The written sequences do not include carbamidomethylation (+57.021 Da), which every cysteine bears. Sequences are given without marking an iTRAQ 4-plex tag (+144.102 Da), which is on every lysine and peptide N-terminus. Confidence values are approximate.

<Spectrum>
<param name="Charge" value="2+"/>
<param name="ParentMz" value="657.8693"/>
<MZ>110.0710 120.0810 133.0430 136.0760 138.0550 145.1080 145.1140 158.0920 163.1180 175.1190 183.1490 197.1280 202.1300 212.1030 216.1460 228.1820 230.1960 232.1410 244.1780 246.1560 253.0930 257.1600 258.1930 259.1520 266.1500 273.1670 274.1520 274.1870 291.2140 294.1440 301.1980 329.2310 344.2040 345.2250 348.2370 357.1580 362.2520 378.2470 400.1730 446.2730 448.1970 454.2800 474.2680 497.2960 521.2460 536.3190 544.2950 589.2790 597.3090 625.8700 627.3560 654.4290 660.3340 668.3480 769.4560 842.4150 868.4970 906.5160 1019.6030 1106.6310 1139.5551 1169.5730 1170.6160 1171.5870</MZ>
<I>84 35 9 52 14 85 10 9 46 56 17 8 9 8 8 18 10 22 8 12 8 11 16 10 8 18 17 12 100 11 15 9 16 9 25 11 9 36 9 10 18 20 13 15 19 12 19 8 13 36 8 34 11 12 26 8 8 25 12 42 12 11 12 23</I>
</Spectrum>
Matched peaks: 110.0710 imm H, 145.1080 tag ion, 158.0920 y1-NH3, 175.1190 y1, 232.1410 b1, 257.1600 y2-NH3, 274.1870 y2, 345.2250 b2, 597.3090 b4, 625.8700 precursor-CH4SO(2+), 654.4290 y6-CH4SO, 668.3480 b5, 769.4560 y7-CH4SO, 906.5160 y8-CH4SO, 1019.6030 y9-CH4SO
Interpretation: SLHDAIM[Oxidation]IVR
Match confidence: almost certain, 99%
Alternatives: none
Formula: C54[13C]3H99N16[15N]O16S | Monoisotopic mass: 1313.7247 Da | Mass error: -0.5 ppm | Share of listed intensity explained: 34% | Order taken from the database: H3-D4, I6-I8

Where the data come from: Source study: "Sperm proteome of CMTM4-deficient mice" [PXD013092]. Sample from Mus musculus. Sample conditions: material: sperm; itraq mix: Cmtm4 knockout and wild type. Proteins were subjected to digestion with trypsin. Data were collected on Q Exactive.